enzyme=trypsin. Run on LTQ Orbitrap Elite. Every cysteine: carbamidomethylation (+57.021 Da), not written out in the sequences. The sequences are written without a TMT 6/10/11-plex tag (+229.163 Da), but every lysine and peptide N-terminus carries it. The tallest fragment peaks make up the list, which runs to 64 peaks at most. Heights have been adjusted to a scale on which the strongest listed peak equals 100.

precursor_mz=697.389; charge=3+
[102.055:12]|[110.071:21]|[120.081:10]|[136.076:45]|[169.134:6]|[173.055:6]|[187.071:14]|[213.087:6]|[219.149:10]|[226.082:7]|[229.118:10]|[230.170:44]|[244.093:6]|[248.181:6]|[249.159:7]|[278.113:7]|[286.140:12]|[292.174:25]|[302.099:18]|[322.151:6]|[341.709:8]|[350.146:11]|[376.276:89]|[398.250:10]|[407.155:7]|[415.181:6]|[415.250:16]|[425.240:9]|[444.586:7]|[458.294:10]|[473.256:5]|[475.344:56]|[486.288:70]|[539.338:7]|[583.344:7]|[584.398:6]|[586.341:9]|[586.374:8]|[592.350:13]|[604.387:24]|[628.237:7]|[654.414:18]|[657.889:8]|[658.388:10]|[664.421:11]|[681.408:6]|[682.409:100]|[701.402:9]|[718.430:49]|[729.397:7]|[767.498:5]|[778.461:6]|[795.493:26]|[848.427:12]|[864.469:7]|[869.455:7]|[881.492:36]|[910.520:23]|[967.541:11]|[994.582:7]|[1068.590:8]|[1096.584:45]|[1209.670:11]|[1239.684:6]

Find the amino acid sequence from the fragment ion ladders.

Converting the precursor at m/z 697.389 (3+) to neutral mass gives 2089.145 Da.

y ladder (C-terminus first), start = water + proton (19.018):
y1 376.276: +357.258 = K(+229.16)
y2 475.344: +99.068 = V
y3 604.387: +129.043 = E
y4 718.430: +114.043 = N
y5 881.492: +163.062 = Y
y6 994.582: +113.090 = L/I
Last y -> MH+ (whole peptide): 1095.57 = a gap of unknown composition

b ladder (N-terminus first), start = proton (1.007):
b2 415.250: +414.243 = possibly A + N, or G + Q, after taking off the terminal +229.16
b3 486.288: +71.038 = A
b4 583.344: +97.056 = P
b5 682.409: +99.065 = V
b6 795.493: +113.084 = L/I
b7 910.520: +115.027 = D
b8 967.541: +57.021 = G
b9 1096.584: +129.043 = E
b10 1209.670: +113.086 = L/I

Reading, N- to C-terminus: [414.243]APVLDGELYNEVK (unresolved stretches are given as masses). L = Leu or Ile.

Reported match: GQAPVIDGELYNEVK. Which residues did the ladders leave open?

Gap 414.243 -> [+229.1629]-GQ (414.243)
Its calculated mass is 2089.146 Da, and the precursor gives 2089.145.

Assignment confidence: very strong
Peak annotations:
376.276,y1
475.344,y2
604.387,y3
718.430,y4
881.492,y5
994.582,y6
415.250,b2
486.288,b3
583.344,b4
682.409,b5
795.493,b6
910.520,b7
967.541,b8
1096.584,b9
1209.670,b10
586.374,y3-H2O
701.402,y4-NH3
864.469,y5-NH3
778.461,b6-NH3
458.294,a3
654.414,a5
767.498,a6
1068.590,a9
173.055,int DG
187.071,int GE
226.082,int NE-H2O
229.118,int ID
244.093,int NE
278.113,int YN
286.140,int IDG
302.099,int DGE
407.155,int YNE
415.181,int IDGE
425.240,int PVID
102.055,imm(E)
136.076,imm(Y)
230.170,whole tag